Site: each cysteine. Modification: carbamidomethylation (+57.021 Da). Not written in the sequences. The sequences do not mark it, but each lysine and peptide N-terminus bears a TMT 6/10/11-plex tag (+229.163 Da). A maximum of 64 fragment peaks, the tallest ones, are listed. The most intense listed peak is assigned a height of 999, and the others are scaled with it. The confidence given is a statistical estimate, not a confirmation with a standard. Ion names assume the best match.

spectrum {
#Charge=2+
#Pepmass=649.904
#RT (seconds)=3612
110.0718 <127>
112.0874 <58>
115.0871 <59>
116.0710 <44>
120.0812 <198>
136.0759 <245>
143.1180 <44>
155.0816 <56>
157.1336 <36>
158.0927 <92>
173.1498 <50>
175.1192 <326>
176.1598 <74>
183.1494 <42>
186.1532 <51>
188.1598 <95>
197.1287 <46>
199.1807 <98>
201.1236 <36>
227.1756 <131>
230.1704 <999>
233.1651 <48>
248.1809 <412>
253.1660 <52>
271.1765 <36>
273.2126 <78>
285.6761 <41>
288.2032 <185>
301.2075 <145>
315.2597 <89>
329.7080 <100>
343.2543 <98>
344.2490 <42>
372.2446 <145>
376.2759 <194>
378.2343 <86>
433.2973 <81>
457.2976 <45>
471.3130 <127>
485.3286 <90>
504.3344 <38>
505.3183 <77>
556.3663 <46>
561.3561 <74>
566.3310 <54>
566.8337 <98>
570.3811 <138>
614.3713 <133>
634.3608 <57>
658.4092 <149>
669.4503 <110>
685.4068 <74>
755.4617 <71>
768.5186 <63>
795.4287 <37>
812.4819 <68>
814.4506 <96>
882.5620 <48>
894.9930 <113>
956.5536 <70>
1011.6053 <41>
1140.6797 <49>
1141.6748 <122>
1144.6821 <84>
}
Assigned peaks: y1 +R 175.1192, y2 +L 288.2032, y8 956.5536, b1 +I 343.2543, b2 +Q 471.3130, b3 +V 570.3811, b4 +V 669.4503, b5 +V 768.5186, b6 +N 882.5620, b7 +E 1011.6053, y1-NH3 158.0927, y2-NH3 271.1765, a1 315.2597, imm R-NH3 112.0874, tag ion 230.1704
Possible sequences:
1) IQVVVNELR (0.99)
Modified residues: only the fixed ones; Intensity explained: 36%; Neutral mass: 1297.793 Da; Residues the ladder does not order: none
Probably co-isolated: AAIEAEIREVEEK, charge 3, m/z 649.04; its peaks: b2 372.2446, y1 376.2759, b3 485.3286, y2 505.3183, b4 614.3713, y3 634.3608, b5 685.4068, b6 814.4506

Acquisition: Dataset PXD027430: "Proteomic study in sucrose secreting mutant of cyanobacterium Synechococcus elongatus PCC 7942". Sample organism: Synechococcus elongatus PCC 7942 = FACHB-805. Conditions of this sample: strain: PCC 7942. For digestion, trypsin was used. MS instrument: Q Exactive HF.